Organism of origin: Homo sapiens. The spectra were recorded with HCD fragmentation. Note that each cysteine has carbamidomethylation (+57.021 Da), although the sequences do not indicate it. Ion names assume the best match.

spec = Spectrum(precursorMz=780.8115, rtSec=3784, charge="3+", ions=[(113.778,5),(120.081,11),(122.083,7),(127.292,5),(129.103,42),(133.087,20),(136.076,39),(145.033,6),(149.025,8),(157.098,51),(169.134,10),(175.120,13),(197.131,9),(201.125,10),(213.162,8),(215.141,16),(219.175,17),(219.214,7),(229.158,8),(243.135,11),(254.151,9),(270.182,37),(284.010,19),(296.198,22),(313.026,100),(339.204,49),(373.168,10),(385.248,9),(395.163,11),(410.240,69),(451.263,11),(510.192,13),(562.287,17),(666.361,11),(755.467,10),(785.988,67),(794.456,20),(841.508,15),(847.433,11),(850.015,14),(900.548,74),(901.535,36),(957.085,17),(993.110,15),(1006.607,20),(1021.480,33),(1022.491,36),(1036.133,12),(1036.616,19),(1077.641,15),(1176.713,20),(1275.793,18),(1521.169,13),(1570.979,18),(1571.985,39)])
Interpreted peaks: 794.456 y7, 1006.607 y9 +IV, 1077.641 y10 +A, 1176.713 y11 +V, 1275.793 y12 +V, 1570.979 y15 +PVV, 785.988 y15(2+), 850.015 y16(2+) +Q, 900.548 y17(2+) +T, 957.085 y18(2+) +I, 1036.133 y20(2+) +SA, 157.098 b1 +(carb)-I, 270.182 b2 +L, 841.508 y16-NH3(2+), 339.204 b3-H2O, 410.240 b4-H2O, 129.103 a1, 169.134 internal PV-CO, 197.131 internal PV, 201.125 internal LS, 213.162 internal IV, 215.141 internal IT, 296.198 internal PVV, 385.248 internal LSAI, 136.076 imm(Y)
Rank 1: (carb)-ILSAITQPVVVVAIVGLYRTGK (prob. 0.99)
Theoretical neutral mass: 2339.3941 Da
Share of listed intensity explained: 56%
Bond coverage: 11 of 21
Stretches of unproven order: S3-A4, P8-V10, I14-V15, G16-K22